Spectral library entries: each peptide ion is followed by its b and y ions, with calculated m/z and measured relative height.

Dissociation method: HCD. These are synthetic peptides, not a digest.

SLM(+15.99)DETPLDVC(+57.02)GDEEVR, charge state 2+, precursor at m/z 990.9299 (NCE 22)
1806.741	20 [b16]
1633.701	80 [y14]
1518.674	40 [y13]
1449.587	20 [b13]
1389.631	230 [y12]
1288.584	999 [y11]
1277.539	40 [b11]
1191.531	20 [y10]
1117.508	130 [b10]
1078.447	200 [y9]
1018.440	70 [b9]
963.420	160 [y8]
903.413	90 [b8]
890.872	180 [y15 2+]
864.352	350 [y7]
790.329	20 [b7]
704.321	150 [y6]
695.319	40 [y12 2+]
693.276	559 [b6]
644.796	40 [y11 2+]
592.228	210 [b5]
532.273	60 [y4]
463.186	80 [b4]
403.230	50 [y3]
348.159	90 [b3]
274.187	60 [y2]
201.123	10 [b2]
175.119	100 [y1]

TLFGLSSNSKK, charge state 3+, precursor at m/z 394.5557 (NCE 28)
967.521	20 [y9]
820.452	629 [y8]
763.431	270 [y7]
650.347	999 [y6]
563.315	300 [y5]
540.806	40 [y10 2+]
484.264	639 [y9 2+]
476.283	100 [y4]
419.229	30 [b4]
410.730	350 [y8 2+]
382.219	180 [y7 2+]
362.240	80 [y3]
325.677	90 [y6 2+]
282.161	20 [y5 2+]
275.208	60 [y2]
215.139	370 [b2]
147.113	80 [y1]

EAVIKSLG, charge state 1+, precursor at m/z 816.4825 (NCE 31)
741.451	130 [b7]
628.366	270 [b6]
541.334	50 [b5]
517.334	160 [y5]
413.239	170 [b4]
404.250	529 [y4]
300.155	999 [b3]
201.087	340 [b2]

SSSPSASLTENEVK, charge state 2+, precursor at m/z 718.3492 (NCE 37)
1261.627	50 [y12]
1174.595	430 [y11]
1077.542	889 [y10]
990.510	729 [y9]
919.473	999 [y8]
832.441	460 [y7]
719.357	799 [y6]
631.317	20 [y12 2+]
618.309	320 [y5]
587.801	350 [y11 2+]
539.275	70 [y10 2+]
489.267	430 [y4]
460.240	10 [y8 2+]
446.188	50 [b5]
375.224	90 [y3]
359.156	10 [b4]
246.181	310 [y2]
175.071	140 [b2]
147.113	260 [y1]

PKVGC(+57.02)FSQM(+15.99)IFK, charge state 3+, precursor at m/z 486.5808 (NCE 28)
1164.554	20 [b10]
1133.512	20 [y9]
1051.470	40 [b9]
916.460	190 [y7]
904.435	40 [b8]
776.376	80 [b7]
769.391	999 [y6]
689.344	180 [b6]
682.359	629 [y5]
680.841	310 [y11 2+]
656.315	40 [b11 2+]
616.794	90 [y10 2+]
582.781	130 [b10 2+]
567.260	20 [y9 2+]
554.301	450 [y4]
542.276	190 [b5]
538.749	70 [y8 2+]
526.239	340 [b9 2+]
458.733	110 [y7 2+]
452.721	140 [b8 2+]
407.265	200 [y3]
388.692	150 [b7 2+]
385.199	170 [y6 2+]
382.245	40 [b4]
345.176	180 [b6 2+]
341.683	60 [y5 2+]
325.223	80 [b3]
294.181	549 [y2]
277.654	30 [y4 2+]
271.641	80 [b5 2+]
226.155	300 [b2]
147.113	559 [y1]

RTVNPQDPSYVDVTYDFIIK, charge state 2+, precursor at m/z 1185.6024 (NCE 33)
1850.856	30 [b16]
1572.765	20 [b14]
1559.799	100 [y13]
1471.718	70 [b13]
1372.649	160 [b12]
1257.622	100 [b11]
1158.554	80 [b10]
1113.583	30 [y9]
1056.008	20 [b18 2+]
999.466	60 [b17 2+]
998.556	40 [y8]
995.490	40 [b9]
925.931	80 [b16 2+]
908.458	20 [b8]
899.487	50 [y7]
811.406	999 [b7]
798.440	40 [y6]
786.886	130 [b14 2+]
736.362	120 [b13 2+]
696.379	90 [b6]
686.828	150 [b12 2+]
635.376	60 [y5]
629.315	50 [b11 2+]
579.781	20 [b10 2+]
520.349	140 [y4]
471.267	160 [b4]
373.281	70 [y3]
357.224	30 [b3]
260.197	190 [y2]
147.113	100 [y1]

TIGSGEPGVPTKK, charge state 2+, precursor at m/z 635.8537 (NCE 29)
1056.568	999 [y11]
999.547	100 [y10]
912.515	140 [y9]
855.493	40 [y8]
798.399	100 [b9]
726.451	659 [y7]
629.398	20 [y6]
585.330	70 [y12 2+]
545.257	50 [b6]
528.788	330 [y11 2+]
500.277	30 [y10 2+]
473.308	509 [y4]
363.729	30 [y7 2+]
359.193	20 [b4]
275.208	20 [y2]
272.160	70 [b3]
215.139	290 [b2]
147.113	30 [y1]

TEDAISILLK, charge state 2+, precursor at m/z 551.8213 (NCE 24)
1001.588	50 [y9]
872.545	999 [y8]
757.518	170 [y7]
686.481	180 [y6]
573.397	260 [y5]
530.246	30 [b5]
501.298	10 [y9 2+]
486.365	30 [y4]
417.162	120 [b4]
373.281	50 [y3]
346.124	170 [b3]
260.197	40 [y2]
231.098	549 [b2]
147.113	40 [y1]

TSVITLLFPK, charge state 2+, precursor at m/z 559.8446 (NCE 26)
1017.634	80 [y9]
930.602	529 [y8]
831.534	999 [y7]
728.455	40 [b7]
718.450	919 [y6]
617.402	170 [y5]
615.371	40 [b6]
509.321	10 [y9 2+]
504.318	130 [y4]
502.287	30 [b5]
465.805	100 [y8 2+]
416.271	30 [y7 2+]
401.239	110 [b4]
391.234	290 [y3]
288.155	310 [b3]
244.166	290 [y2]
189.087	430 [b2]
147.113	30 [y1]

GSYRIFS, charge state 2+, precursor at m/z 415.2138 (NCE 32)
724.378	180 [b6]
685.367	819 [y5]
577.309	320 [b5]
522.303	350 [y4]
464.225	999 [b4]
253.118	140 [y2]
232.616	50 [b4 2+]
145.061	200 [b2]
106.050	450 [y1]